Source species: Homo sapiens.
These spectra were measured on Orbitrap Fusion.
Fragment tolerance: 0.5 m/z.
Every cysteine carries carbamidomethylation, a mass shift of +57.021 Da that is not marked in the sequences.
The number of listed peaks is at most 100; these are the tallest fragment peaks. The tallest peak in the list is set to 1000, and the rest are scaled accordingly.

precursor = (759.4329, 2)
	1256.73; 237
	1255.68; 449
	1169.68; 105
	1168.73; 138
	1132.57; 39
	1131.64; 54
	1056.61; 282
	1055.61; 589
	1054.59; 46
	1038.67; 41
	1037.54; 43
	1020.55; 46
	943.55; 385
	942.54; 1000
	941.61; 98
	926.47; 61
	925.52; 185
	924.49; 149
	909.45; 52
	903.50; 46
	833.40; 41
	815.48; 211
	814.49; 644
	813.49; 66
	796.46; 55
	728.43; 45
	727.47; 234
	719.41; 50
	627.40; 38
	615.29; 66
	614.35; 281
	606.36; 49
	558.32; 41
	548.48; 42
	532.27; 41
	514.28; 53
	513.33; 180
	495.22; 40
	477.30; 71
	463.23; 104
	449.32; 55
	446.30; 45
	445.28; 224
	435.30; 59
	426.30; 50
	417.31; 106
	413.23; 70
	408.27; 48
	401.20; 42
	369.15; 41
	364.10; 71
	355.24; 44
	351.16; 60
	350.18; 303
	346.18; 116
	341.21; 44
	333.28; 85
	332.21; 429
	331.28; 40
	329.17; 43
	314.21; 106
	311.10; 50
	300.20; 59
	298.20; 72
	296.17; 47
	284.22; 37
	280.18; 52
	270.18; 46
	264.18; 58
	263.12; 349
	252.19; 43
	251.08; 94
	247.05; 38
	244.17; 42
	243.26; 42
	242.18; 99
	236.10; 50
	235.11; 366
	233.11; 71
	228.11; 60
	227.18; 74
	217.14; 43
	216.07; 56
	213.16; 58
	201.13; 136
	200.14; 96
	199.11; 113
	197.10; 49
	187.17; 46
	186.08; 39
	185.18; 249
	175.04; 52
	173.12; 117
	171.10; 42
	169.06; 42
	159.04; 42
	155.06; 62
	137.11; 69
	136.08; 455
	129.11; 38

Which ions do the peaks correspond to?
{"y1": 185.18, "y2": 298.20, "y3": 426.30, "y4": 513.33, "y5": 614.35, "y6": 727.47, "y7": 814.49, "y8": 942.54, "y9": 1055.61, "y10": 1168.73, "y11": 1255.68, "b2": 263.12, "b3": 350.18, "b4": 463.23, "y2-18": 280.18, "y7-18": 796.46, "y8-18": 924.49, "y8-17": 925.52, "y9-18": 1037.54, "b3-18": 332.21, "b4-18": 445.28, "b5-18": 558.32, "a2": 235.11, "a4": 435.30, "Imm-Y": 136.08, "b3 13C": 351.16, "b4-18 13C": 446.30, "y4 13C": 514.28, "y5 13C": 615.29, "y6 13C": 728.43, "y7 13C": 815.48, "y8-17 13C": 926.47, "y8 13C": 943.55, "y9 13C": 1056.61, "y10 13C": 1169.68, "y11 13C": 1256.73}

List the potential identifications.
VYSLIQSLTSQIR[Label:13C(6)15N(4)]
Probability correct: 99%

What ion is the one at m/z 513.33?
The ion observed at m/z 513.33 is y4. It represents the last 4 residues (SQIR), charge 1+.